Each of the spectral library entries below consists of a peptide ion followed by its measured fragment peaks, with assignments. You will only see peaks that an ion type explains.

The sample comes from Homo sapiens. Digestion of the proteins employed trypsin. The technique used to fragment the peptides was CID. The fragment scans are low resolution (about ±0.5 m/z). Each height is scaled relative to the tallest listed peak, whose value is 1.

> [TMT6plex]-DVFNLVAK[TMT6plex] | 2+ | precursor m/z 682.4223
345.24=0.08 [b_1]
376.42=0.15 [y_1]
546.38=0.21 [y_3]
563.34=0.13 [a_3]
591.33=0.43 [b_3]
592.27=0.13 [b_3 iso1]
659.51=1.00 [y_4]
660.43=0.49 [y_4 iso1]
673.72=0.36 [parent-H2O 2+]
773.49=0.48 [y_5]
774.47=0.13 [y_5 iso1]
818.44=0.30 [b_5]
819.45=0.12 [b_5 iso1]
988.49=0.10 [b_7]
1019.63=0.14 [y_7]
1020.60=0.06 [y_7 iso1]
Est. probability: 85%
Also possible: [TMT6plex]-DFVNLVAK[TMT6plex] (prob. 10%)